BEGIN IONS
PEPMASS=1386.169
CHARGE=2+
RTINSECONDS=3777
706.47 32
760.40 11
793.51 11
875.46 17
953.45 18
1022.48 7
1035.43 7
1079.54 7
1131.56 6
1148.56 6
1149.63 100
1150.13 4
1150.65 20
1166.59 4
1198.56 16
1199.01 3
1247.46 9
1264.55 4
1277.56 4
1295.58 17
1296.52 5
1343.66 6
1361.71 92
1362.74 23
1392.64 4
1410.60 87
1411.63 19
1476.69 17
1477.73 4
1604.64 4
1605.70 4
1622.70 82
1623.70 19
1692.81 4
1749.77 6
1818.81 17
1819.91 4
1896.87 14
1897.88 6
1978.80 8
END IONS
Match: [TMTpro]-APATDDFGSEDPDPVC[Carbamidomethyl]SPGTK[TMTpro] - 0.99
Mods: a TMTpro tag on the N-terminus, carbamidomethylation on C16 and a TMTpro tag on K21
Molecular formula: C106[13C]14H185N25[15N]4O43S
Calculated mass: 2770.3253 Da
Explained intensity: 95%
Backbone bonds with an ion: 14 of 20
Interpreted peaks: 706.47 [y4]; 793.51 [y5]; 953.45 [y6]; 1149.63 [y8]; 1264.55 [y9]; 1361.71 [y10]; 1476.69 [y11]; 1692.81 [y13]; 1749.77 [y14]; 1896.87 [y15]; 1150.13 [y19^2]; 1198.56 [y20^2]; 760.40 [b5]; 875.46 [b6]; 1022.48 [b7]; 1079.54 [b8]; 1166.59 [b9]; 1295.58 [b10]; 1410.60 [b11]; 1622.70 [b13]; 1818.81 [b15]; 1978.80 [b16]; 1035.43 [y7-17]; 1131.56 [y8-18]; 1343.66 [y10-18]; 1148.56 [b9-18]; 1277.56 [b10-18]; 1392.64 [b11-18]; 1604.64 [b13-18]; 1296.52 [b10+i]; 1362.74 [y10+i]; 1411.63 [b11+i]; 1477.73 [y11+i]; 1623.70 [b13+i]; 1819.91 [b15+i]; 1897.88 [y15+i]

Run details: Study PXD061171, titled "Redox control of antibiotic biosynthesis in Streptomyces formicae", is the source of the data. Sample organism: Streptomyces formicae. Conditions of this sample: material: whole-cell biomass; medium: SFM agar; time: 5 days growth. The enzyme used for digestion was trypsin. Instrument: Orbitrap Eclipse; fragmentation: CID. The fragment scans are low resolution (about ±0.5 m/z).